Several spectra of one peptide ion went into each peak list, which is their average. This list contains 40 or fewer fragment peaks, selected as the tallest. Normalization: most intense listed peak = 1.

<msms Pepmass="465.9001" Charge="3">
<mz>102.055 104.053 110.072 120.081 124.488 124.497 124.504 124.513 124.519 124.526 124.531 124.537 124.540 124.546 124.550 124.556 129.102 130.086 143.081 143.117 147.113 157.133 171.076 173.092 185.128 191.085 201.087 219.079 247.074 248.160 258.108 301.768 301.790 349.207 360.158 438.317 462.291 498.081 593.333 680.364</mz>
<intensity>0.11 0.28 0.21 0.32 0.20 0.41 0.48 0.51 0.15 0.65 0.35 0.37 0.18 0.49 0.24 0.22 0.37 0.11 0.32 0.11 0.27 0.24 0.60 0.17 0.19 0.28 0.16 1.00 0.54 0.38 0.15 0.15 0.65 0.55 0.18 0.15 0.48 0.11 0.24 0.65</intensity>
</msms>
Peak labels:
102.055 imm(E)
104.053 imm(M)
129.102 y1-H2O
130.086 y1-NH3
147.113 y1
219.079 a2
247.074 b2
248.160 y2
258.108 int(AEG)
349.207 y3
360.158 b3
462.291 y4
593.333 y5
680.364 y6
Sequence: DMIAEGVSMITTK - 99%
Modifications: none
Molecular formula: C58H102N14O21S2
Calculated mass: 1394.6785 Da
Species: Escherichia coli
Order not fixed by the main ion series: D1-M2, A4-V7

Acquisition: The sample was taken from Escherichia coli. Spectra were acquired by HCD fragmentation.